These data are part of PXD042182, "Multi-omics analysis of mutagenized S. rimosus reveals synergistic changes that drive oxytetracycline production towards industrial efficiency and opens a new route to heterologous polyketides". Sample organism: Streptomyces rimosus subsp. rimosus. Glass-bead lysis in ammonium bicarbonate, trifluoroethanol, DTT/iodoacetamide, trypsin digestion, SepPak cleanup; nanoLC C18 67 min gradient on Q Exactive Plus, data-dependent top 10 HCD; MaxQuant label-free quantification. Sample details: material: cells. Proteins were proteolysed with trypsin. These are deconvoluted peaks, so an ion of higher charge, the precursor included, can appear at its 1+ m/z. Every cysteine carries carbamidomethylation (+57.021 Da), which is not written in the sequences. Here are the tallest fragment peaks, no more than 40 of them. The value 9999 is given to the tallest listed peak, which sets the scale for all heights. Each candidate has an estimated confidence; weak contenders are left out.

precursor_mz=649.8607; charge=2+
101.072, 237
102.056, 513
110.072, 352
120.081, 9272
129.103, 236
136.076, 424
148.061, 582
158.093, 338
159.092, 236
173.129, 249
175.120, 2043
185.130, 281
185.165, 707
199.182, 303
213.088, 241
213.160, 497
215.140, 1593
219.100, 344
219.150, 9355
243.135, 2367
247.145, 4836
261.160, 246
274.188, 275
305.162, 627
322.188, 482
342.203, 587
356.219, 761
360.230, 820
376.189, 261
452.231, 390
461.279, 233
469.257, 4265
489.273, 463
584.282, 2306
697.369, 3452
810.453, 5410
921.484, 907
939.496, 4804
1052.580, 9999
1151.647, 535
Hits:
#1 FVLELLDFFR (prob. 0.99)
Chemical formula: C65H95N13O15 | Error: -0.2 ppm | Cleavages seen: 9 of 9 | From protein: Pyrimidine-specific ribonucleoside hydrolase RihB (rihB, A0ABY3ZC88) | Protein's organism: Streptomyces rimosus
Explained peaks: 102.056 imm(E), 120.081 imm(F), 158.093 y1-NH3, 175.120 y1, 185.165 int. VL-CO, 213.160 int. VL, 215.140 int. LE-CO, 219.150 a2, 243.135 int. LE, 247.145 b2, 305.162 y2-NH3, 322.188 y2, 342.203 int. VLE, 356.219 int. LEL, 360.230 b3, 376.189 int. LDF, 452.231 y3-NH3, 461.279 a4, 469.257 y3, 489.273 b4, 584.282 y4, 697.369 y5, 810.453 y6, 921.484 y7-H2O, 939.496 y7, 1052.580 y8, 1151.647 y9